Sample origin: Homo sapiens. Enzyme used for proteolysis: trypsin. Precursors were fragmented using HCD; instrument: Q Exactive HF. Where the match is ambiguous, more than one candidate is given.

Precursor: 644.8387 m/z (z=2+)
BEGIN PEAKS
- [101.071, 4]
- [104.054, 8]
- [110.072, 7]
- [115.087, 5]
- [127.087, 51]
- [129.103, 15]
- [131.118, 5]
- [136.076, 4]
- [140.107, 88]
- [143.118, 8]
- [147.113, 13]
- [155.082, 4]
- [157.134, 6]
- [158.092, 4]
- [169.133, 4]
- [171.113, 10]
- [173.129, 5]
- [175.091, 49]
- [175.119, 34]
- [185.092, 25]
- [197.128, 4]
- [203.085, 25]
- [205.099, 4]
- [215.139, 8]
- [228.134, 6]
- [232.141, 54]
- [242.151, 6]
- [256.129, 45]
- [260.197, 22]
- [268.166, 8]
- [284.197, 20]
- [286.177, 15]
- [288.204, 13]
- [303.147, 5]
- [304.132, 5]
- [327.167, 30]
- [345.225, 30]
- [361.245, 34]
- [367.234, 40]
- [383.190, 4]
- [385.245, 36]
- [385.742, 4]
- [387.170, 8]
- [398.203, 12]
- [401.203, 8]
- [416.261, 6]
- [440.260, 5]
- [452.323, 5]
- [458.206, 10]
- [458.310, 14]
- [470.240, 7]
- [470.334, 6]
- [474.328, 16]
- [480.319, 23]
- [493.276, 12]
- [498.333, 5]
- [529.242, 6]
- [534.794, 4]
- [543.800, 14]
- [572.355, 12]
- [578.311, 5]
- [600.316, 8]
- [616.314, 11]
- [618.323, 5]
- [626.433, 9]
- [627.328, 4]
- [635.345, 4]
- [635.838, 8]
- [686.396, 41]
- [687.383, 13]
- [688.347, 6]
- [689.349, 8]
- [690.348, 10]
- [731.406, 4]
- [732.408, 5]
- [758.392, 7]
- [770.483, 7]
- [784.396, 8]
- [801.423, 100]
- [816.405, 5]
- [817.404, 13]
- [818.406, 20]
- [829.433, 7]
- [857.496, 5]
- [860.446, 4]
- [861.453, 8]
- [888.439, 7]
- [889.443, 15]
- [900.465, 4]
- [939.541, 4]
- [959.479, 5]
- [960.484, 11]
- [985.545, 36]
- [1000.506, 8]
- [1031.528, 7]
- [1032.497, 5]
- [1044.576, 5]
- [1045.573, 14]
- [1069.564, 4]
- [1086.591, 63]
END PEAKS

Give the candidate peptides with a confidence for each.
AMTK(prop)DNNLLGR
Estimated confidence: very likely, 90%

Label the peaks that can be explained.
104.054 [imm M] | 158.092 [y1-NH3] | 175.091 [a2] | 175.119 [y1] | 203.085 [b2] | 232.141 [y2] | 284.197 [internal-LLG] | 304.132 [b3] | 345.225 [y3] | 383.190 [internal-TK(prop)D-H2O] | 401.203 [internal-TK(prop)D] | 458.310 [y4] | 470.240 [b4-H2O] | 493.276 [y8^2] | 534.794 [y9-H2O^2] | 543.800 [y9^2] | 572.355 [y5] | 600.316 [y10-H2O^2] | 635.838 [parent-H2O^2] | 686.396 [y6] | 784.396 [y7-NH3] | 801.423 [y7] | 985.545 [y8] | 1069.564 [y9-NH3] | 1086.591 [y9]

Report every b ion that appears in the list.
b2 and b3.